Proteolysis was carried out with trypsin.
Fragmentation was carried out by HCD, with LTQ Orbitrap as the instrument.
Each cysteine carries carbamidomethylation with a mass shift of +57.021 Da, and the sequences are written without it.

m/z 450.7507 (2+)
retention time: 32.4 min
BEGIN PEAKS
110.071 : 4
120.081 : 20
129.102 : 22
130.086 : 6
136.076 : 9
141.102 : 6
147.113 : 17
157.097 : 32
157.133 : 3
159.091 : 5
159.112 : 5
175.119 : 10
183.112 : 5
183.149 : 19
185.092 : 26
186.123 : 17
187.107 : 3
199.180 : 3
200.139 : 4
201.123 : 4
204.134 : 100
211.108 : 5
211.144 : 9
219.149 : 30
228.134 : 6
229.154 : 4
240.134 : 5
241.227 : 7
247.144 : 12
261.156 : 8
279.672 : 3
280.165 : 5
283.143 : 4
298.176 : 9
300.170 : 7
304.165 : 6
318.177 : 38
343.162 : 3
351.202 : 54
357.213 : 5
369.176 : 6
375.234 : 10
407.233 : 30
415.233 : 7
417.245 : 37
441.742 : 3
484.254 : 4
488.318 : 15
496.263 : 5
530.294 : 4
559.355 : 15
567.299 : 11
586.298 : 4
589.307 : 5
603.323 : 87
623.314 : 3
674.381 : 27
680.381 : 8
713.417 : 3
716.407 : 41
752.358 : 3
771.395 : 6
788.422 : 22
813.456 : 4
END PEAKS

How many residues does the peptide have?
It contains 9 residues.

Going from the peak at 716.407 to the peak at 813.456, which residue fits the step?
The gap is 97.049, which matches proline (P), residue mass 97.053.

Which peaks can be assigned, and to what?
129.102 = y1-H2O, 130.086 = y1-NH3, 147.113 = y1, 157.097 = a2, 159.091 = imm. W, 183.149 = int PI-CO, 185.092 = b2, 186.123 = y2-H2O, 187.107 = y2-NH3, 204.134 = y2, 211.144 = int PI, 261.156 = y3, 280.165 = b3-H2O, 298.176 = b3, 300.170 = int IW, 318.177 = y4, 407.233 = y8(2+), 417.245 = y5, 441.742 = p-H2O(2+), 484.254 = b4, 586.298 = y6-NH3, 603.323 = y6, 716.407 = y7, 813.456 = y8

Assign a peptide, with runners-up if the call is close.
* SPIWVGGGK: 99%
Another precursor seems to contribute: LNDALSLR, 2+, precursor 451.26. Ions: 175.119 = y1, 228.134 = b2, 343.162 = b3, 375.234 = y3, 488.318 = y4, 559.355 = y5, 674.381 = y6, 788.422 = y7